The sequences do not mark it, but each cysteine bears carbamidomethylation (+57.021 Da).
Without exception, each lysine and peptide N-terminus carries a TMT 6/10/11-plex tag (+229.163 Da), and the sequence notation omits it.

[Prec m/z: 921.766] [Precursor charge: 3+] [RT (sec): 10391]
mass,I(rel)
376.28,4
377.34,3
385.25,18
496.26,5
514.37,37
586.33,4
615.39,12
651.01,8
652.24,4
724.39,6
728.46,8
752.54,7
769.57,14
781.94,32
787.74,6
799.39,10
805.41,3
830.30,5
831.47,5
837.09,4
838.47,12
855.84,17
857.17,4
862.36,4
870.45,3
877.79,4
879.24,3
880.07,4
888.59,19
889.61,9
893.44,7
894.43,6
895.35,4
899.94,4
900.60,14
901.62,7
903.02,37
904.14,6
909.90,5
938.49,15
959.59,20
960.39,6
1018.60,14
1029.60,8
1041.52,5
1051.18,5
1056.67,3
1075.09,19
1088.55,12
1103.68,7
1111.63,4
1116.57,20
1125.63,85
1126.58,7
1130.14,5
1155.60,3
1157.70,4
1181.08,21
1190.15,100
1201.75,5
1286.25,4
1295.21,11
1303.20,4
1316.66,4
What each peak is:
ion	m/z
y3 +PLR	385.25
y4 +E	514.37
y5 +T	615.39
y6 +L	728.46
y7 +C	888.59
y8 +A	959.59
y9 +E	1088.55
y10 +L	1201.75
y11 +D	1316.66
b7	1056.67
b8^2 +D	586.33
b10^2 +EF	724.39
b11^2 +D	781.94
b12^2 +L	838.47
b13^2 +E	903.02
b14^2 +A	938.49
b15^2 +C	1018.60
b16^2 +L	1075.09
b17^2 +T	1125.63
b18^2 +E	1190.15
b20^2 +PL	1295.21
y4-H2O	496.26
y7-H2O	870.45
b17-H2O^2	1116.57
b18-H2O^2	1181.08
y7 M+1	889.61
y8 M+1	960.39
Candidate: HMDSQVEDEFDLEACLTEPLR - near certain
Modified residues: only the fixed ones | Formula: C114[13C]4H184N29[15N]O42S2 | Calculated monoisotopic mass: 2762.2730 Da | Cleavages seen: 12 of 20 | Protein: Histone RNA hairpin-binding protein (SLBP, Q14493) | Organism: Homo sapiens | Precursor neutral mass: 2762.276 Da | Order taken from the database: H1-E7, E9-F10, P19-L20

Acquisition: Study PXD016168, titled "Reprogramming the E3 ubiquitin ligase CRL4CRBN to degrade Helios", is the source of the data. The analysed material came from Homo sapiens. Digestion was done with trypsin. Acquisition details: instrument Orbitrap Fusion Lumos, fragmentation CID. Low-resolution MS/MS; allow 0.5 m/z on fragment masses.